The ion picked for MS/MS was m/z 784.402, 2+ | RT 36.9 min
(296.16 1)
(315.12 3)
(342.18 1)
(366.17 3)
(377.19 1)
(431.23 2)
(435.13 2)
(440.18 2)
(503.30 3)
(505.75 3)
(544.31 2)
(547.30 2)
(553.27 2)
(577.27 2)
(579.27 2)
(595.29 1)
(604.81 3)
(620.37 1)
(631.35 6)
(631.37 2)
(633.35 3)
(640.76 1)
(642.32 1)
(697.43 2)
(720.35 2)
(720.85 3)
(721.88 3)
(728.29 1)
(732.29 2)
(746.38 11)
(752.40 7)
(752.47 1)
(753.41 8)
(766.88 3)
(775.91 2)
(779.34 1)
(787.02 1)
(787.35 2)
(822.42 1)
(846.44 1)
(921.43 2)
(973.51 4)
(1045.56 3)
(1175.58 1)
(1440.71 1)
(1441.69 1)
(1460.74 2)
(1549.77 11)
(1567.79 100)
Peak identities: 431.23 [y4]; 544.31 [y5 +I]; 631.35 [y6 +S]; 746.38 [y7 +D]; 973.51 [y9 +QV]; 720.35 [y13(2+)]; 377.19 [b3 +KM[Oxidation]T]; 595.29 [b5 +FA]; 822.42 [b7 +QV]; 604.81 [b11(2+)]; 342.18 [y3-H2O]; 577.27 [b5-H2O]; 752.40 [parent-CH4SO(2+)]; 1567.79 [parent]
Putative peptide: KM[Oxidation]TFAQVDSIAQGR
ID confidence: very strong
Mods: oxidation on M2 | Calculated mass: 1566.7824 Da | Matched intensity: 63% | Backbone bonds with an ion: 8 of 13 | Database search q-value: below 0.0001 | Residues the ladder does not order: M2-T3, F4-A5, Q6-V7, Q12-R14

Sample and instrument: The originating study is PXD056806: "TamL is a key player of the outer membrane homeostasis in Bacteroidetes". Sample species: Flavobacterium johnsoniae. Sample conditions: medium: CYE medium. Protease used: trypsin. The instrument was timsTOF Pro.